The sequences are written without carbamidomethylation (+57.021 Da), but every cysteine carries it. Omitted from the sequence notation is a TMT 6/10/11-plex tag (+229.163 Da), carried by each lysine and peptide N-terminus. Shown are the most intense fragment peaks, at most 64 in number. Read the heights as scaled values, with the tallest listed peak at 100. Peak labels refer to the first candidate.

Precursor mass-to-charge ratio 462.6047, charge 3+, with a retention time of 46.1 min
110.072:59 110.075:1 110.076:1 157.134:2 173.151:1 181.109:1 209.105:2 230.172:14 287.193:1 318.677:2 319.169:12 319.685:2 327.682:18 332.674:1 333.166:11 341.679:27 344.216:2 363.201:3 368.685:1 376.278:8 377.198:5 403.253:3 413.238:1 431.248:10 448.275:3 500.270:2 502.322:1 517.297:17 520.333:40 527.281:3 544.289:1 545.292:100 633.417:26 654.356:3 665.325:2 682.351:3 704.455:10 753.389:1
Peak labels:
376.278 y1 +K
520.333 y3 +GS
633.417 y4 +I
704.455 y5 +A
287.193 b1 +G
344.216 b2 +G
431.248 b3 +S
545.292 b4 +N
682.351 b5 +H
341.679 b5++
753.389 b6 +A
377.198 b6++
502.322 y3-H2O
413.238 b3-H2O
527.281 b4-H2O
665.325 b5-NH3
332.674 b5-H2O++
333.166 b5-NH3++
368.685 b6-NH3++
403.253 a3
517.297 a4
654.356 a5
181.109 HA-CO internal
209.105 HA internal
110.072 imm(H)
230.172 intact tag
Assignment: GGSNHAIGSK
Chance of being right: 99%
Modifications: only the fixed ones
Calculated mass: 1384.7829 Da
Mass error: +6.8 ppm
Intensity explained: 88%
Backbone bonds with an ion: 8 of 9
Source protein: Urocanate reductase (Dhaf_3782, B8FRN8)
Position in protein: 119-128
Organism: Desulfitobacterium hafniense
Stretches of unproven order: G8-S9

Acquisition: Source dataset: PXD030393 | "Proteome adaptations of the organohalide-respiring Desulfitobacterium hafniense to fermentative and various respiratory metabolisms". Taxon: Desulfitobacterium hafniense DCB-2. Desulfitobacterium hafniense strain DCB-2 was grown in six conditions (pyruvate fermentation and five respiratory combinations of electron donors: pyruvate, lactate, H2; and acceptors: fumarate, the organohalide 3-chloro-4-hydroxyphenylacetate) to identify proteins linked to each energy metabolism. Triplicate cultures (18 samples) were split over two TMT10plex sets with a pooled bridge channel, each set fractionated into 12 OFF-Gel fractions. The sample: strain: DCB-2; material: cells; extract: OFF-Gel peptide fraction; fraction: 12. The enzyme used for digestion was trypsin. The peptide ions were fragmented by HCD; the mass spectrometer was Orbitrap Fusion Lumos.